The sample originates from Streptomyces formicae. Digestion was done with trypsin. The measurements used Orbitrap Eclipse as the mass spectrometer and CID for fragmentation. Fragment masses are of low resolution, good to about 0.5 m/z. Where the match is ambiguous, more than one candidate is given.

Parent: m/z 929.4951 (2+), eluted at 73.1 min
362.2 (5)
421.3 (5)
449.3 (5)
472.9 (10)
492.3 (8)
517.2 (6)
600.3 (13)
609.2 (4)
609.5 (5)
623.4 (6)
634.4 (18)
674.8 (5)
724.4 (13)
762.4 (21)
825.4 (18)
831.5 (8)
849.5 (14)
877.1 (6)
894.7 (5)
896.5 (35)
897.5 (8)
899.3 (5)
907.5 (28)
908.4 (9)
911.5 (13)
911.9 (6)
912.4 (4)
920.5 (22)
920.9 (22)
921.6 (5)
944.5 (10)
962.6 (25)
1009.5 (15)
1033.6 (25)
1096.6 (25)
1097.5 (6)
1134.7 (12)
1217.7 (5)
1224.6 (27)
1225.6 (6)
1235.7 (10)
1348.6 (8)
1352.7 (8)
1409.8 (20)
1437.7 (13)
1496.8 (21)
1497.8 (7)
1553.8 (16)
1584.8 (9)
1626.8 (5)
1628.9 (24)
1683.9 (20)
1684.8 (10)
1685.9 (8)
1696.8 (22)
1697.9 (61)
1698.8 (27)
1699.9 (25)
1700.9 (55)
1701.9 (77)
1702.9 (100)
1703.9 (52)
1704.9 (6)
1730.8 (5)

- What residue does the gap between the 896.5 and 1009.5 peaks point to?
  Gap 113.0: leucine or isoleucine (L/I), residue mass 113.1.

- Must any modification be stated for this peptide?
  Modified: yes (a TMTpro tag on the N-terminus).

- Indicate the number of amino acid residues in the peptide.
  It has 15 residues.

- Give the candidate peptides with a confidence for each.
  {"[TMTpro]-GSGQQSIATTMAFVR": "very high, 99%"}

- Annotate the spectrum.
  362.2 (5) b_1
421.3 (5) none
449.3 (5) b_2
472.9 (10) none
492.3 (8) y_4
517.2 (6) none
600.3 (13) none
609.2 (4) none
609.5 (5) none
623.4 (6) y_5
634.4 (18) b_4
674.8 (5) none
724.4 (13) y_6
762.4 (21) b_5
825.4 (18) y_7
831.5 (8) b_6-H2O
849.5 (14) b_6
877.1 (6) none
894.7 (5) none
896.5 (35) y_8
897.5 (8) y_8+i
899.3 (5) none
907.5 (28) none
908.4 (9) none
911.5 (13) none
911.9 (6) none
912.4 (4) none
920.5 (22) prec-H2O(2+)
920.9 (22) none
921.6 (5) none
944.5 (10) b_7-H2O
962.6 (25) b_7
1009.5 (15) y_9
1033.6 (25) b_8
1096.6 (25) y_10
1097.5 (6) y_10+i
1134.7 (12) b_9
1217.7 (5) b_10-H2O
1224.6 (27) y_11
1225.6 (6) y_11+i
1235.7 (10) b_10
1348.6 (8) b_11-H2O
1352.7 (8) y_12
1409.8 (20) y_13
1437.7 (13) b_12
1496.8 (21) y_14
1497.8 (7) y_14+i
1553.8 (16) none
1584.8 (9) b_13
1626.8 (5) none
1628.9 (24) none
1683.9 (20) b_14
1684.8 (10) b_14+i
1685.9 (8) none
1696.8 (22) none
1697.9 (61) none
1698.8 (27) none
1699.9 (25) none
1700.9 (55) none
1701.9 (77) none
1702.9 (100) none
1703.9 (52) none
1704.9 (6) none
1730.8 (5) none

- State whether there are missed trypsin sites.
  No.

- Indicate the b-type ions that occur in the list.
  b1, b2, b4, b5, b6, b7, b8, b9, b10, b12, b13 and b14.

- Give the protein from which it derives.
  Pyruvate dehydrogenase E1 component (aceE, A0ABY3WYQ4), residues 503 to 517; the same sequence is also encoded elsewhere (other genes: 1).

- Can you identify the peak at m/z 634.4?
  The ion at m/z 634.4 is b_4, corresponding to the first 4 residues (GSGQ), charge 1+.